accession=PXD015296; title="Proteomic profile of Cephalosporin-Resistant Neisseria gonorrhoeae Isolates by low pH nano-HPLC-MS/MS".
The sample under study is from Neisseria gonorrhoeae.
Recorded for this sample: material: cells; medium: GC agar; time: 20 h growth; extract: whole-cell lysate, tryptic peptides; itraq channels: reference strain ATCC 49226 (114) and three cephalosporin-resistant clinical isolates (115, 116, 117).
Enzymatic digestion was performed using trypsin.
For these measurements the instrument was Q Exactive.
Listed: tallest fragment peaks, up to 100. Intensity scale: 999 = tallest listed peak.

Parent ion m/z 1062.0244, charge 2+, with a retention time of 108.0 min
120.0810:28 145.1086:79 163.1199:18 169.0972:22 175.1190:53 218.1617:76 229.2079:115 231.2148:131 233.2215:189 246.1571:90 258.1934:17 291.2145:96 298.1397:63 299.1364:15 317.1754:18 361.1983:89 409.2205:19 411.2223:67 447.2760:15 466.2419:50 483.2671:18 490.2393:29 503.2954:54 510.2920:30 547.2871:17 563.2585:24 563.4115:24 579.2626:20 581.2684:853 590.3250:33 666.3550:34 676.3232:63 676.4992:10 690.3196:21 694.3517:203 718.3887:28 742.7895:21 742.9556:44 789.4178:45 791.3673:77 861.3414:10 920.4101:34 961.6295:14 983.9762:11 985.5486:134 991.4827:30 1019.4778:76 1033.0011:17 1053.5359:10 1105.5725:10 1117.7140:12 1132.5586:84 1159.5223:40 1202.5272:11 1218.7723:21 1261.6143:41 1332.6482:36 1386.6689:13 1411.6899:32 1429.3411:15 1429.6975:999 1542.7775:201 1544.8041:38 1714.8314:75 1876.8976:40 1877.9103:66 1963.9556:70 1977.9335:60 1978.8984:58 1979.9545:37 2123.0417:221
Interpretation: [+144.1021]-TYGDIPAELVETAEEWR
Confidence in the match: very high, 99%
Alternative assignments: n/a
Modified residues: an iTRAQ 4-plex tag on the N-terminus
Elemental formula: C92[13C]3H143N22[15N]O32
Calculated mass: 2122.0340 Da
Error: +0.1 ppm
Intensity explained: 68%
Bonds covered: 15 of 16
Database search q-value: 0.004
Protein: Elongation factor G (fusA, Q5F5S3)
Measured neutral mass: 2122.034 Da
Cleavage: one end was not made by the enzyme
Labelled peaks: tag ion = 145.1086; int. PA = 169.0972; y1 = 175.1190; a1 = 218.1617; b1 = 246.1571; int. PAE = 298.1397; y2 = 361.1983; b2 = 409.2205; int. IPAE = 411.2223; b3 = 466.2419; y3 = 490.2393; int. PAELV = 510.2920; b4-H2O = 563.2585; b4 = 581.2684; a5 = 666.3550; y5 = 690.3196; b5 = 694.3517; y6 = 791.3673; y7 = 920.4101; b8 = 991.4827; y8 = 1019.4778; y9 = 1132.5586; y10 = 1261.6143; y11 = 1332.6482; y12-H2O = 1411.6899; y12 = 1429.6975; y13 = 1542.7775; y15 = 1714.8314; precursor = 2123.0417